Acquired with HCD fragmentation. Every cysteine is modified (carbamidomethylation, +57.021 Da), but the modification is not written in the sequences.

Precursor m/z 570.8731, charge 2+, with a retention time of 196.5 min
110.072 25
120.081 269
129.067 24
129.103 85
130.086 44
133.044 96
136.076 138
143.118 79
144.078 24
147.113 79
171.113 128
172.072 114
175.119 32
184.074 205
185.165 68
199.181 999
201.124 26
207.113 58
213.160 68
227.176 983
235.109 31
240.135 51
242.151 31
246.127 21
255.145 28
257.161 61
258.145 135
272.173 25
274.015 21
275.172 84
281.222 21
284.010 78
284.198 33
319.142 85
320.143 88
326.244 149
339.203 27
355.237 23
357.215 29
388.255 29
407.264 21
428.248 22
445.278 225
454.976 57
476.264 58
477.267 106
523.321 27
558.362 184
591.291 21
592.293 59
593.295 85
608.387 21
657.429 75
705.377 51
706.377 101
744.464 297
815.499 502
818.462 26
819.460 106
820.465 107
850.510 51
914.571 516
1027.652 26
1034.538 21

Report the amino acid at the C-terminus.
Lysine, symbol K.

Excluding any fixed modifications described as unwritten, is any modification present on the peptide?
No modifications to list.

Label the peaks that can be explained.
147.113 -> y1 +K; 275.172 -> y2 +Q; 388.255 -> y3 +L; 445.278 -> y4 +G; 558.362 -> y5 +L; 657.429 -> y6 +V; 744.464 -> y7 +S; 815.499 -> y8 +A; 914.571 -> y9 +V; 1027.652 -> y10 +L; 227.176 -> b2 +LL; 326.244 -> b3 +V; 129.103 -> y1-H2O; 130.086 -> y1-NH3; 257.161 -> y2-H2O; 258.145 -> y2-NH3; 428.248 -> y4-NH3; 199.181 -> a2; 143.118 -> internal-VA-CO; 171.113 -> internal-VA; 185.165 -> internal-LV-CO; 213.160 -> internal-LV; 242.151 -> internal-LQ; 284.198 -> internal-LVA; 357.215 -> internal-VASV

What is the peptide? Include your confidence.
LLVASVLGLQK, 99%

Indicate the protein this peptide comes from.
BLOC-2 complex member HPS3 (HPS3, Q969F9), residues 740 to 750.

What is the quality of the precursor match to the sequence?
Calculated m/z: 570.8712; error: +3.4 ppm.

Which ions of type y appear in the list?
y1, y2, y3, y4, y5, y6, y7, y8, y9 and y10.

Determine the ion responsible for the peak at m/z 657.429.
It is y6 at m/z 657.429: the last 6 residues (VLGLQK), charge 1+.